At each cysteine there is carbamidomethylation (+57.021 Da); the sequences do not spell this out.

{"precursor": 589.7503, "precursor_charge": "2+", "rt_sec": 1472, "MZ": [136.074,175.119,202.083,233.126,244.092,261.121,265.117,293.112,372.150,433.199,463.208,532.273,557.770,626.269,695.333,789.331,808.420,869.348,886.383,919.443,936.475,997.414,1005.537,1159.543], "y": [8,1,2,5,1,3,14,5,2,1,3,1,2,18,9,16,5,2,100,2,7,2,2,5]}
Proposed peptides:
#1 YEPYYCQR, probability 99%
Elemental formula: C53H71N13O16S
Monoisotopic mass: 1177.4862 Da
Share of listed intensity explained: 83%
Protein: Heat shock protein 23 (Hsp23, P02516)
Location: 23-30
Taxon: Drosophila melanogaster
Neutral mass: 1177.486 Da
Peak assignments: 175.119 y1 | 463.208 y3 | 626.269 y4 | 789.331 y5 | 886.383 y6 | 293.112 b2 | 997.414 y7-H2O | 372.150 b3-H2O | 265.117 a2 | 233.126 int PY-CO | 261.121 int PY | 136.074 imm. Y

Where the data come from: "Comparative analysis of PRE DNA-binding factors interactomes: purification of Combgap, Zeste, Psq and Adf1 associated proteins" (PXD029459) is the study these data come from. The biological source of the sample is Drosophila melanogaster. The sample: strain: S2 cells; material: nuclear extract; extract: immunoprecipitation eluate. Cleaved with trypsin. The peptides were measured on Orbitrap Fusion Lumos.